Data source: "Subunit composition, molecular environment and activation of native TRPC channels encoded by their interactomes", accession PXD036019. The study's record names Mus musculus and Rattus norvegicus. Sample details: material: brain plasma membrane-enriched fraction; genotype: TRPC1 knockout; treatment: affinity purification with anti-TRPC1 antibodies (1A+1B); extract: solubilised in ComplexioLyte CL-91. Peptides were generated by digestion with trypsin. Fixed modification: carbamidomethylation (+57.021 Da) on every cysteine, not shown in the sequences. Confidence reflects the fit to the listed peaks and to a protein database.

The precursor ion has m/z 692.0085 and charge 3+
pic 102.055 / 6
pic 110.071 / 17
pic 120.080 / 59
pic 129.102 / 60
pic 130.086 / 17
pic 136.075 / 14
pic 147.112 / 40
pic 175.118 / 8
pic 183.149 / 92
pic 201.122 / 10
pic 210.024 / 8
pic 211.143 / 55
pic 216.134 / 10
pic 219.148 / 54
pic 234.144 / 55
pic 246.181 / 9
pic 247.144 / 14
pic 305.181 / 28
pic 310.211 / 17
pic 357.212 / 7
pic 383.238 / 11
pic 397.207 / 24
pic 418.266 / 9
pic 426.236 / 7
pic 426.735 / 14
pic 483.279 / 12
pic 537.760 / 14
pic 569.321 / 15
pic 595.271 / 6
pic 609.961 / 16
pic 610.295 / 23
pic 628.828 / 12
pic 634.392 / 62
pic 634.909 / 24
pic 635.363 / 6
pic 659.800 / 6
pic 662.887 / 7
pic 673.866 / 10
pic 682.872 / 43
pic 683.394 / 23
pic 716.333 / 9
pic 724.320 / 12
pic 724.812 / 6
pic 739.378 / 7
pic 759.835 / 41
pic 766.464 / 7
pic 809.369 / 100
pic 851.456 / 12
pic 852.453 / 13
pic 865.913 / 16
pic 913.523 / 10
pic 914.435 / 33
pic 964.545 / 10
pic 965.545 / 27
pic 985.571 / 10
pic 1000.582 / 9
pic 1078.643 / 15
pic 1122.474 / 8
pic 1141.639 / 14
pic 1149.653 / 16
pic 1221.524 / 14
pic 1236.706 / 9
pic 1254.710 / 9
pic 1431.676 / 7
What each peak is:
| m/z | ion |
|---|---|
| 147.112 | y1 +K |
| 234.144 | y2 +S |
| 397.207 | y3 +Y |
| 537.760 | y9²⁺ |
| 595.271 | y10²⁺ +D |
| 659.800 | y11²⁺ +E |
| 724.320 | y12²⁺ +E |
| 759.835 | y13²⁺ +A |
| 809.369 | y14²⁺ +V |
| 865.913 | y15²⁺ +I |
| 914.435 | y16²⁺ +P |
| 609.961 | y16³⁺ |
| 247.144 | b2 +FV |
| 129.102 | y1-H2O |
| 130.086 | y1-NH3 |
| 216.134 | y2-H2O |
| 219.148 | a2 |
| 310.211 | internal-VPI |
| 102.055 | imm(E) |
| 120.080 | imm(F) |
| 136.075 | imm(Y) |
| 610.295 | y16³⁺ iso1 |
| 724.812 | y12²⁺ iso1 |
Proposed sequence: FVPIVAEEDGRYSVDYSK
Reliability: secure, 99%
Modified residues: none | Formula: C94H140N22O31 | Calculated mass: 2073.0055 Da | Intensity explained: 48% | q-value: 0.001 | Observed mass: 2073.004 Da | Residues whose order the peaks leave open: F1-V2, G10-D15